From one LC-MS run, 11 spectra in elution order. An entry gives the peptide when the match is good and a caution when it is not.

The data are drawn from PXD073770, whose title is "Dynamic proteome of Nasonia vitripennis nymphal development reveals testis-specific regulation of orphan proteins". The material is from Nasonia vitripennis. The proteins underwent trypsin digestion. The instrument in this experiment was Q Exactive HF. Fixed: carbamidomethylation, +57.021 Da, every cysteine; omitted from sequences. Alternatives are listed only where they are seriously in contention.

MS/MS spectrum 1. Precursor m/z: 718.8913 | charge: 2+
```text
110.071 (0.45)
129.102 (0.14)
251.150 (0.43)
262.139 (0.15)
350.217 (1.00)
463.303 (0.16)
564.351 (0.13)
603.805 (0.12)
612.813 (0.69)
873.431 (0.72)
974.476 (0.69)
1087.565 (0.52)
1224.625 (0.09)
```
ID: VLHLTPEQEKDK
How sure: 0.90
Modified residues: none | Formula: C63H105N17O21 | Precursor mass error: +0.7 ppm | Backbone bonds with an ion: 5 of 11 | Taxon: Nasonia vitripennis
Peak identities: H immonium at 110.071; y1-H2O at 129.102; internal LH at 251.150; y2 at 262.139; b3 at 350.217; b4 at 463.303; b5 at 564.351; y10-H2O++ at 603.805; y10++ at 612.813; y7 at 873.431; y8 at 974.476; y9 at 1087.565; y10 at 1224.625

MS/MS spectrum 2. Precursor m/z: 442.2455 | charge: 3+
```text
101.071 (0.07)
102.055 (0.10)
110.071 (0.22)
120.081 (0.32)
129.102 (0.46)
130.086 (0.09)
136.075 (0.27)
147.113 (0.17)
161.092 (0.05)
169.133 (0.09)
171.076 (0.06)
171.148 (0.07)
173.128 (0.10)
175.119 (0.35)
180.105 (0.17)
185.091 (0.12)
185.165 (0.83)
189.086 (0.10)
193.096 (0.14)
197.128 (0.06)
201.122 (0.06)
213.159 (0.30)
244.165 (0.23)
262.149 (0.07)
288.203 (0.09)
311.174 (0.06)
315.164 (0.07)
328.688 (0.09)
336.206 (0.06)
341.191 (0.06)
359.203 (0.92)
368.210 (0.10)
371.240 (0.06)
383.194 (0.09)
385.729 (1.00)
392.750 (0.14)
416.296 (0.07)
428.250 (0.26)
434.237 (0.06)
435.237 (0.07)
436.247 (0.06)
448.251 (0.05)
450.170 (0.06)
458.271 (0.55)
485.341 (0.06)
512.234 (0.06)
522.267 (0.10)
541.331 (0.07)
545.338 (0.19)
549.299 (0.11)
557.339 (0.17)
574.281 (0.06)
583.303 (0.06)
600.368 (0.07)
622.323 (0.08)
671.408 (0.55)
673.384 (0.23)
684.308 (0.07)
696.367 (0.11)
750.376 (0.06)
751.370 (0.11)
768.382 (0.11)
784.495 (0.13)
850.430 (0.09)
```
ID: QKPVADEVVPSR
How sure: 0.90
Modified residues: none | Formula: C57H97N17O19 | Precursor mass error: +0.0 ppm | Backbone bonds with an ion: 5 of 11
Peak identities: a1 at 101.071; E immonium at 102.055; b2-H2O++ at 120.081; y1 at 175.119; y3++ at 180.105; y2 at 262.149; b6-H2O++ at 311.174; y3-H2O at 341.191; y3 at 359.203; internal PVAD at 383.194; y4 at 458.271; internal PVADE at 512.234; y5 at 557.339; b6-NH3 at 622.323; b7-H2O at 750.376; b7 at 768.382; b8-NH3 at 850.430

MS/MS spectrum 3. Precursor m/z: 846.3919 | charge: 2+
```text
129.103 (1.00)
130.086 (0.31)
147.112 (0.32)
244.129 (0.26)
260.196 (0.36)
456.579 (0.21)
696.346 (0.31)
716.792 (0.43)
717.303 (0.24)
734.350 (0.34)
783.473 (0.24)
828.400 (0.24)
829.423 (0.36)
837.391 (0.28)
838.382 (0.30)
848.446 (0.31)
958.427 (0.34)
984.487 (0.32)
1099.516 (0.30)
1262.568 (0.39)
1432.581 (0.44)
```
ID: GEDKYDHISEEEIK
How sure: 0.90
Modified residues: none | Formula: C72H110N18O29 | Precursor mass error: +0.4 ppm | Backbone bonds with an ion: 6 of 13
Peak identities: y1-H2O at 129.103; y1-NH3 at 130.086; y1 at 147.112; internal DK at 244.129; y2 at 260.196; b12++ at 716.792; y6 at 734.350; y7-H2O at 829.423; p-H2O++ at 837.391; b8 at 958.427; y8 at 984.487; y9 at 1099.516; y10 at 1262.568; b12 at 1432.581

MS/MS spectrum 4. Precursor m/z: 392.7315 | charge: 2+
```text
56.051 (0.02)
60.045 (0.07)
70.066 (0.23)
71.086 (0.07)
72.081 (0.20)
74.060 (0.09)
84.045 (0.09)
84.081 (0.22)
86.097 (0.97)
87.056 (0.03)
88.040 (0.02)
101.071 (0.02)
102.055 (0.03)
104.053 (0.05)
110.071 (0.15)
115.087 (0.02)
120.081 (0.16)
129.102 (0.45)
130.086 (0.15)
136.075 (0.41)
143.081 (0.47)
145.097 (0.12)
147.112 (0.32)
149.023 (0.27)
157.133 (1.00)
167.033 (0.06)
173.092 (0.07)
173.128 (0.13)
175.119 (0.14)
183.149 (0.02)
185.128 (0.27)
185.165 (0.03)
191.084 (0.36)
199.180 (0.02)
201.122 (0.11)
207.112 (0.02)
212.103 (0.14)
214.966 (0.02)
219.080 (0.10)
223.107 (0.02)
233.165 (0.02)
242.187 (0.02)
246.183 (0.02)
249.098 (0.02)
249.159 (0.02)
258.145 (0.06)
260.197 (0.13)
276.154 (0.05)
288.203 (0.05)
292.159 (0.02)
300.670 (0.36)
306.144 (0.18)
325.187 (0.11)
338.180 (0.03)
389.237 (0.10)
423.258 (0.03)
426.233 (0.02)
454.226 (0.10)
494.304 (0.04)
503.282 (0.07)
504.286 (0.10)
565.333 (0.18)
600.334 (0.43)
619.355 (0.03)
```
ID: ALPNLEK
How sure: 0.99
Modified residues: none | Formula: C35H61N9O11 | Precursor mass error: -0.8 ppm | Backbone bonds with an ion: 5 of 6 | Taxon: Nasonia vitripennis
Peak identities: P immonium at 70.066; E-H2O immonium at 84.045; K-NH3 immonium at 84.081; L/I immonium at 86.097; N immonium at 87.056; E immonium at 102.055; y1-H2O at 129.102; y1-NH3 at 130.086; y1 at 147.112; a2 at 157.133; b2 at 185.128; internal PN at 212.103; y2-H2O at 258.145; y2 at 276.154; y5-NH3++ at 292.159; y5++ at 300.670; internal LPN at 325.187; y3 at 389.237; internal PNLE at 454.226; y4 at 503.282; y5 at 600.334

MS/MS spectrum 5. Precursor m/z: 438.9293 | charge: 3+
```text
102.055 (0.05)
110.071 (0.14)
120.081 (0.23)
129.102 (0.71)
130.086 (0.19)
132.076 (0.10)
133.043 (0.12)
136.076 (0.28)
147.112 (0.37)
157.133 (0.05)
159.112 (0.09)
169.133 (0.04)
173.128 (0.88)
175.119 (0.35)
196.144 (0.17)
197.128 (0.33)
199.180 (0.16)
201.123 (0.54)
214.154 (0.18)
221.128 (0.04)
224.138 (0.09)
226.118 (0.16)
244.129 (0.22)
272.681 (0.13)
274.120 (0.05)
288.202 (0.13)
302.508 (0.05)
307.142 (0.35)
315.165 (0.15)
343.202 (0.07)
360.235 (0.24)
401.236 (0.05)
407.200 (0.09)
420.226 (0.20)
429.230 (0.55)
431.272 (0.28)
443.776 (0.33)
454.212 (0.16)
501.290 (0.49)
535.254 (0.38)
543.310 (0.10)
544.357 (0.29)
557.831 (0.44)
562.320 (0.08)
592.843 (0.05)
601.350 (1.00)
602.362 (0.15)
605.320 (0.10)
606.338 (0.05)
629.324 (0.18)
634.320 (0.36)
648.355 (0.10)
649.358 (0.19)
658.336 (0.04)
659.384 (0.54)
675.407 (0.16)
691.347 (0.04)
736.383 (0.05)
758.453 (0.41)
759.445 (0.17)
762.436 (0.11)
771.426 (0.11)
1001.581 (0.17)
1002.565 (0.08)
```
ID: LSIDKVDLAGKR
How sure: 0.99
Modified residues: none | Formula: C57H103N17O18 | Precursor mass error: -0.5 ppm | Backbone bonds with an ion: 10 of 11 | Taxon: Nasonia vitripennis
Peak identities: a2 at 173.128; y1 at 175.119; b2 at 201.123; internal DK at 244.129; y5++ at 272.681; y3-NH3 at 343.202; y3 at 360.235; a4 at 401.236; b4 at 429.230; y4 at 431.272; y8++ at 443.776; y9++ at 501.290; y5 at 544.357; y10++ at 557.831; b11-NH3++ at 562.320; y11-NH3++ at 592.843; y11++ at 601.350; y6 at 659.384; y7 at 758.453; b7 at 771.426; y9 at 1001.581

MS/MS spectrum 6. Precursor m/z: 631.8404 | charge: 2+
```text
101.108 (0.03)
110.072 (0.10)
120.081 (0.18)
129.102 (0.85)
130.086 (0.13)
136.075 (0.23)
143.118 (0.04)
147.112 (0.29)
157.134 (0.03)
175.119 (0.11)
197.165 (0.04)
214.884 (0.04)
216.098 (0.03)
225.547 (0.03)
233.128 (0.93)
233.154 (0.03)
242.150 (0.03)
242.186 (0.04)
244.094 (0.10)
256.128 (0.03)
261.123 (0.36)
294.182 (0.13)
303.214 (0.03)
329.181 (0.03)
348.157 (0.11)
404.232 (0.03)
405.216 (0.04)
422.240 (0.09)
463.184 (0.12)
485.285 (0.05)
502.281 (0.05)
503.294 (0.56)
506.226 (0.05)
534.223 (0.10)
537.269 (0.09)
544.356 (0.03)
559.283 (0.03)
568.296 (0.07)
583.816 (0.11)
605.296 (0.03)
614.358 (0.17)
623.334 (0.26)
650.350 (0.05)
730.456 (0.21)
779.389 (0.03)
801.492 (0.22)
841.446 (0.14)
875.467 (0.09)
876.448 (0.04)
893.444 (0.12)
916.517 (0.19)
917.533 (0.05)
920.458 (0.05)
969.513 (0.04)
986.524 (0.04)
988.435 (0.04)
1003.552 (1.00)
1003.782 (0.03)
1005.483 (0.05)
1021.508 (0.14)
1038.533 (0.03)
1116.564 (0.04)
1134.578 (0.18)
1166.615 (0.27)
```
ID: KLQNEIDQFK
How sure: 0.99
Modified residues: none | Formula: C56H91N15O18 | Precursor mass error: -0.3 ppm | Backbone bonds with an ion: 9 of 9 | Taxon: Nasonia vitripennis
Peak identities: a1 at 101.108; F immonium at 120.081; y1-H2O at 129.102; y1-NH3 at 130.086; y1 at 147.112; b2 at 242.186; y2 at 294.182; y3-H2O at 404.232; y3-NH3 at 405.216; y3 at 422.240; y4 at 537.269; y9-NH3++ at 559.283; p-NH3++ at 623.334; y5 at 650.350; y6 at 779.389; b7 at 841.446; y7 at 893.444; b8 at 969.513; y8 at 1021.508; b9 at 1116.564; y9 at 1134.578

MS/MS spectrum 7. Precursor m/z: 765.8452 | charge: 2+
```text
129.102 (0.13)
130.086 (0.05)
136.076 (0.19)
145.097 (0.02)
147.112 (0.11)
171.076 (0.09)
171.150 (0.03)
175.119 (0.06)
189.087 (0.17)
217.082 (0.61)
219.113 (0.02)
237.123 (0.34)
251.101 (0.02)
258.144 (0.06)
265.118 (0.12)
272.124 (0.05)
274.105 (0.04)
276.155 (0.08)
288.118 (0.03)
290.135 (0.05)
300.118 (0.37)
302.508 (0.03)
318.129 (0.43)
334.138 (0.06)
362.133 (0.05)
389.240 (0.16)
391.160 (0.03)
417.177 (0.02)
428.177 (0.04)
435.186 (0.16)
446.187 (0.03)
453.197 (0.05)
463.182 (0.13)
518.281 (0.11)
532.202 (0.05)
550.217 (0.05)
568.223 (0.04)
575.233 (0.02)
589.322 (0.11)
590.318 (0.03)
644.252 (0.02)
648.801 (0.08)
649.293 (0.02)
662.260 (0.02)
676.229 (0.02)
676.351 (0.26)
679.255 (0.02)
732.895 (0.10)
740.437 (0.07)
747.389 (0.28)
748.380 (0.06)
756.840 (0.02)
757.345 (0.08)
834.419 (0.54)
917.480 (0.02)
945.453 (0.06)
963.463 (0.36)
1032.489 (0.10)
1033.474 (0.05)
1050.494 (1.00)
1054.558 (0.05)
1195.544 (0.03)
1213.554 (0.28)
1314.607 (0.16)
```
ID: TDTYSESASAELEK
How sure: 0.99
Modified residues: none | Formula: C63H99N15O29 | Precursor mass error: +1.7 ppm | Backbone bonds with an ion: 12 of 13
Peak identities: y1-H2O at 129.102; y1-NH3 at 130.086; Y immonium at 136.076; y1 at 147.112; a2 at 189.087; b2 at 217.082; internal TY-CO at 237.123; internal YS at 251.101; y2-H2O at 258.144; internal TY at 265.118; y2 at 276.155; internal ESA at 288.118; a3 at 290.135; b3-H2O at 300.118; b3 at 318.129; y3 at 389.240; b4-H2O at 463.182; y4 at 518.281; b5-H2O at 550.217; b5 at 568.223; y5 at 589.322; y12-H2O++ at 648.801; y12-NH3++ at 649.293; y6 at 676.351; b6-H2O at 679.255; y7 at 747.389; p-H2O++ at 756.840; y8 at 834.419; y9-H2O at 945.453; y9 at 963.463; y10-H2O at 1032.489; y10-NH3 at 1033.474; y10 at 1050.494; y11-H2O at 1195.544; y11 at 1213.554; y12 at 1314.607

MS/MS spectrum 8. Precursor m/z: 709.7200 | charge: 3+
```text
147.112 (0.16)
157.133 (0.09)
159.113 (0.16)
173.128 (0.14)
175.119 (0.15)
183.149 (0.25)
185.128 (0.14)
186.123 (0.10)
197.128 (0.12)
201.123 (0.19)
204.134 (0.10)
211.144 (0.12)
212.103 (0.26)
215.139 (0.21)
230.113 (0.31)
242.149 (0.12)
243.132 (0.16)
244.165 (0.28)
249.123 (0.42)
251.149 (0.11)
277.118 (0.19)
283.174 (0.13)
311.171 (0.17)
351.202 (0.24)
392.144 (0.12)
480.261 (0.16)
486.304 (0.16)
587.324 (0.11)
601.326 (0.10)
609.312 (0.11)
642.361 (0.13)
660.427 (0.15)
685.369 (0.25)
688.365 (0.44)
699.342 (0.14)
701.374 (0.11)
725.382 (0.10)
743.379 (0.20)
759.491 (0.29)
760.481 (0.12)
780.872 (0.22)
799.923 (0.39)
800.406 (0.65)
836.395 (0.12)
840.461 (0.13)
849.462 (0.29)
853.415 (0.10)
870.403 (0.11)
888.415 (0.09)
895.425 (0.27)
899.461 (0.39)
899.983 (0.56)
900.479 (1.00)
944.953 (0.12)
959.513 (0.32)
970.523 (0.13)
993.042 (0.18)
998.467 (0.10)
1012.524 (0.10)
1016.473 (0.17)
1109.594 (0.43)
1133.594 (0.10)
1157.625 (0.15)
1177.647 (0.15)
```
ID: AASVTVIGRDPTPFQHVFGK
How sure: 0.99
Modified residues: none | Formula: C97H151N27O27 | Precursor mass error: +5.1 ppm | Backbone bonds with an ion: 12 of 19 | Taxon: Nasonia vitripennis
Peak identities: y1 at 147.112; y2-H2O at 186.123; y2 at 204.134; b3-H2O at 212.103; b3 at 230.113; b4-H2O at 311.171; y3 at 351.202; y8++ at 480.261; y5 at 587.324; internal PFQHV at 609.312; y13++ at 743.379; y14++ at 799.923; y15-H2O++ at 840.461; y15++ at 849.462; y16++ at 899.983; y16++ 13C at 900.479; y8 at 959.513; b10 at 970.523; y18++ at 993.042; y10 at 1157.625

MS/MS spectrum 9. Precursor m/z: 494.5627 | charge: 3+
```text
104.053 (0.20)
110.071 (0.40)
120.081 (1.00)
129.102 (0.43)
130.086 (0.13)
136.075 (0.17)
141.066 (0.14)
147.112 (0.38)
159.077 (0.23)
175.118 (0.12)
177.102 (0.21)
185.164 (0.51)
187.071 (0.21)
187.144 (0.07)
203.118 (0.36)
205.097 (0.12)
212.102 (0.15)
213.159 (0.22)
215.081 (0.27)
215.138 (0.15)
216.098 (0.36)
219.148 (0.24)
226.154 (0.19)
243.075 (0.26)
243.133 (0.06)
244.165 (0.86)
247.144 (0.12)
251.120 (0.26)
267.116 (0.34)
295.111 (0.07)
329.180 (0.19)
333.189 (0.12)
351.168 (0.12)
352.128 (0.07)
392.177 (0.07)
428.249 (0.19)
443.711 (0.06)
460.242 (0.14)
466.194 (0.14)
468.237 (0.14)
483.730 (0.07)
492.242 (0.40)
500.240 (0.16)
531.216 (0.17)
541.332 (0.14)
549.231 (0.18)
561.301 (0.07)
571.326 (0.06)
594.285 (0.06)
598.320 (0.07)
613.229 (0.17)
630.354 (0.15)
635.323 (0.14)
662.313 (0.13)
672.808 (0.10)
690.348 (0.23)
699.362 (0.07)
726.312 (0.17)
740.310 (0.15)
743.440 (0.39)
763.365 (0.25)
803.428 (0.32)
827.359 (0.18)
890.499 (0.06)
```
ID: M[+15.9949]FGFPNHM[+15.9949]MLPK
How sure: 0.50
Could also be: M[+15.9949]FGFPNHMM[+15.9949]LPK [0.50]
Too few site-determining ions to place the modification firmly.
Peak identities (best match): M immonium at 104.053; H immonium at 110.071; F immonium at 120.081; y1-H2O at 129.102; y1-NH3 at 130.086; y1 at 147.112; y2-H2O at 226.154; y2 at 244.165; a2 at 267.116; b2 at 295.111; b3 at 352.128; y7++ at 443.711; y8-CH4SO++ at 460.242; y8-NH3++ at 483.730; y8++ at 492.242; y5-CH4SO at 571.326; y10++ at 594.285; y5 at 635.323

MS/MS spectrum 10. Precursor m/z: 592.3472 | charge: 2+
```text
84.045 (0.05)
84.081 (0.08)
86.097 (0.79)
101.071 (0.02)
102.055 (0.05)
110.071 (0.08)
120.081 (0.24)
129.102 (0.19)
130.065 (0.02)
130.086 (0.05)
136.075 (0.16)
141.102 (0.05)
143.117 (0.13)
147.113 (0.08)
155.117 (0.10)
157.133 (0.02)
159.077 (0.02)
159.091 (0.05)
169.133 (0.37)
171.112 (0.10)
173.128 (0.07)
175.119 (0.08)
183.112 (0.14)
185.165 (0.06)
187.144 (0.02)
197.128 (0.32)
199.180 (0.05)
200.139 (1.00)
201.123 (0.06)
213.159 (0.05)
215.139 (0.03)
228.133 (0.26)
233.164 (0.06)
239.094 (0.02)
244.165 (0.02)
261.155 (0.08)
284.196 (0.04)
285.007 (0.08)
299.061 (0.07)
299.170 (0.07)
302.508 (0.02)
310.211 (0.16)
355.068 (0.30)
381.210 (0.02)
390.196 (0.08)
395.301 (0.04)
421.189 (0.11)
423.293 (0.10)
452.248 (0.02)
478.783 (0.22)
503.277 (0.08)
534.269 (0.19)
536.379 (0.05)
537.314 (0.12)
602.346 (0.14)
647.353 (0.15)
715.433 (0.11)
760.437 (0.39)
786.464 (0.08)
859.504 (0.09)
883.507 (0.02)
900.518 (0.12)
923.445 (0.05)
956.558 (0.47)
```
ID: NIPVLILCNK
How sure: 0.99
Modified residues: only the fixed ones | Formula: C53H94N14O14S | Precursor mass error: +0.3 ppm | Backbone bonds with an ion: 8 of 9 | Taxon: Nasonia vitripennis
Peak identities: K-NH3 immonium at 84.081; L/I immonium at 86.097; y1-H2O at 129.102; y1-NH3 at 130.086; y1 at 147.113; internal PV-CO at 169.133; internal VL-CO at 185.165; internal PV at 197.128; a2 at 200.139; internal VL at 213.159; b2 at 228.133; y2 at 261.155; internal IPV at 310.211; y3 at 421.189; internal IPVL at 423.293; y8++ at 478.783; y4 at 534.269; internal PVLIL at 536.379; y5 at 647.353; y6 at 760.437; y7 at 859.504; y8 at 956.558
Another precursor seems to contribute: GLLNAIVINEK [z=2] - b2 at 171.112; b3 at 284.196; y3 at 390.196; y5 at 602.346; y6 at 715.433; y8 at 900.518

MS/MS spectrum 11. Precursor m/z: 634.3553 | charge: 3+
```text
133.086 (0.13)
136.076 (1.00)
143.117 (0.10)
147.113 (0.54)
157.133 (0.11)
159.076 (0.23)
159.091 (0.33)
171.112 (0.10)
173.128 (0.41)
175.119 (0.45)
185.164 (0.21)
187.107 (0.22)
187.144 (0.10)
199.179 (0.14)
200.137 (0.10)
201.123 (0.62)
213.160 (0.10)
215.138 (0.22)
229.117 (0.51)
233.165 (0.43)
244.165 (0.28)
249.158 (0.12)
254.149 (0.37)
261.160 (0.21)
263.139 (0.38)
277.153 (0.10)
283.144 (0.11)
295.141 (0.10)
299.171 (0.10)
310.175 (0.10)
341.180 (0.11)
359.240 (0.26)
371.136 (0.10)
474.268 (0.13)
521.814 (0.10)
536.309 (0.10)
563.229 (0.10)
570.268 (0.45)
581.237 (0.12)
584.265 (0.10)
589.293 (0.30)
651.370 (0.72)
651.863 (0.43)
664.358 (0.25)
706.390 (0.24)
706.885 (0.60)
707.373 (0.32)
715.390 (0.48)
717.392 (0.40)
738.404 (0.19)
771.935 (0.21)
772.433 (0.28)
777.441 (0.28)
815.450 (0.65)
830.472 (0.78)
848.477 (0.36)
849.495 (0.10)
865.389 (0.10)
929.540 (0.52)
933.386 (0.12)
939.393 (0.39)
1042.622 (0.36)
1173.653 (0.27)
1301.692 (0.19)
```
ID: GTLSLQGAMLVLKDDIAR
How sure: 0.99
Modified residues: none | Formula: C82H145N23O26S | Precursor mass error: -0.6 ppm | Backbone bonds with an ion: 14 of 17 | Taxon: Nasonia vitripennis
Peak identities: b2 at 159.076; internal LS-CO at 173.128; y1 at 175.119; internal LV-CO at 185.164; internal TL-CO at 187.144; internal LS at 201.123; internal LV at 213.160; internal TL at 215.138; internal DI at 229.117; a3 at 244.165; b3-H2O at 254.149; internal LQG at 299.171; b4-H2O at 341.180; y3 at 359.240; y4 at 474.268; y9++ at 521.814; y5 at 589.293; y12++ at 651.370; y13-H2O++ at 706.390; y13-NH3++ at 706.885; y13++ at 715.390; y6 at 717.392; y14++ at 771.935; y14++ 13C at 772.433; y15++ at 815.450; y7 at 830.472; y8 at 929.540; y9 at 1042.622; y10 at 1173.653